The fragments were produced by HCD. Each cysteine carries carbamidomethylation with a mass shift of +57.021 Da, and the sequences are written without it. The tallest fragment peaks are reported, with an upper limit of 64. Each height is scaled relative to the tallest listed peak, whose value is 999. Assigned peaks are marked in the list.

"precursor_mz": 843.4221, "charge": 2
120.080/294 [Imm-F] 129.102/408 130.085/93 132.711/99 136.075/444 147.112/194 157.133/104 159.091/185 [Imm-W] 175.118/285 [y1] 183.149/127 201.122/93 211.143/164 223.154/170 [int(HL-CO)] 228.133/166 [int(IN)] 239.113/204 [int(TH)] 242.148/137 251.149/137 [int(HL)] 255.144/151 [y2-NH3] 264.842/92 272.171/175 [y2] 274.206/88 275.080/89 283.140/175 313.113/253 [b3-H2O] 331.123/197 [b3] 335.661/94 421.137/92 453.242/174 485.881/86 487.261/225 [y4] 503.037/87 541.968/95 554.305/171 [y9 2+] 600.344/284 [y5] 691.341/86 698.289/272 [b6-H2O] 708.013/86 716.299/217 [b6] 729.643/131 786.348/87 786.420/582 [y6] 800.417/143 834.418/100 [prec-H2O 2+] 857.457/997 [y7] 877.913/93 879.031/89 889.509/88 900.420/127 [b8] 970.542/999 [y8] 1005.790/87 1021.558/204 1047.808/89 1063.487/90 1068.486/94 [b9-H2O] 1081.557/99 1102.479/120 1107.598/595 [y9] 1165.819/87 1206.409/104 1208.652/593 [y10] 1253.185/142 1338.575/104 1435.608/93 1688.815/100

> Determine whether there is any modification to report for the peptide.
No, nothing to report.

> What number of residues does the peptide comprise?
Number of residues: 14.

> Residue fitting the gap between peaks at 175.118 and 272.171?
The separation is 97.053, consistent with proline (P) at residue mass 97.053.

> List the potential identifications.
DSQFTHLAWINTPR (almost certain)

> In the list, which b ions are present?
b3, b6 and b8.

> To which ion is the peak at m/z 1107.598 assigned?
Identity of m/z 1107.598: y9 - the last 9 residues (HLAWINTPR), charge 1+.

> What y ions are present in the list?
y1, y2, y4, y5, y6, y7, y8, y9 and y10.

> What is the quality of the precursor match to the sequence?
A theoretical m/z of 843.4234 puts the error at -1.5 ppm.